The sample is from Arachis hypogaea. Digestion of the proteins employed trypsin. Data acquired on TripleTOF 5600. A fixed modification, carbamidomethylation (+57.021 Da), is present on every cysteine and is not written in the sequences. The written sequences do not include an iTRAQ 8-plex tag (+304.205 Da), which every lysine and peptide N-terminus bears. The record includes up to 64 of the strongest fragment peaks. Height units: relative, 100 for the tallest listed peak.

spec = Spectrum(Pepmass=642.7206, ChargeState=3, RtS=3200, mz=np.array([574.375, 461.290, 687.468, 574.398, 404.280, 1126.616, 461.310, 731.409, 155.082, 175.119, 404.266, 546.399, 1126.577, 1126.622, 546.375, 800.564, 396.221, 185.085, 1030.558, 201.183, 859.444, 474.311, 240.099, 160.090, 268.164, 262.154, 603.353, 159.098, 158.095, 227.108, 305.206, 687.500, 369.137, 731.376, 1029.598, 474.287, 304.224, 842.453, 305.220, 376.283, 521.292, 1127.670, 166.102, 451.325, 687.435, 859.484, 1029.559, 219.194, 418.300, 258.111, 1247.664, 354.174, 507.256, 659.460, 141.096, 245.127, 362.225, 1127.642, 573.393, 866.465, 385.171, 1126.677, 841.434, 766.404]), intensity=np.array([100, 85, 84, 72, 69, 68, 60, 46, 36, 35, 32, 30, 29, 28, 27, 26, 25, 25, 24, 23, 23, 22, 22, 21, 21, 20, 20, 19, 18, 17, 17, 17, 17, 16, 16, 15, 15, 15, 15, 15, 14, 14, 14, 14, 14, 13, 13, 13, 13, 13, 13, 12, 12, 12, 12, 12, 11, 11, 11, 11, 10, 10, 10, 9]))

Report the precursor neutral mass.
1925.140 Da, where the mass equals 3 times (m/z − 1.00728).

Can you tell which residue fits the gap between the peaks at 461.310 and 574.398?
It works out to 113.088, which fits leucine or isoleucine (L/I) (residue mass 113.084).

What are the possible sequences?
VGLLLPGLQQELVSR
Reliability: 99%

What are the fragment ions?
175.119: y1+
262.154: y2+
474.311: y4+
603.353: y5+
731.409: y6+
859.484: y7+
1029.559: y9+
1126.622: y10+
404.280: b1+
461.310: b2+
574.398: b3+
687.468: b4+
800.564: b5+
158.095: y1-NH3+
245.127: y2-NH3+
842.453: y7-NH3+
376.283: a1+
546.399: a3+

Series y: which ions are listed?
y1, y2, y4, y5, y6, y7, y9 and y10.

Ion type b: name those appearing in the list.
b1, b2, b3, b4 and b5.

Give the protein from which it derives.
Fibronectin type III-like domain-containing protein (Ahy_B04g070162, A0A444ZFA5), residues 572 to 586 (other genes whose proteins hold it: 1).

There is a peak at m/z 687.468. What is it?
For m/z 687.468, the assignment is b4+: the first 4 residues (VGLL), charge 1+.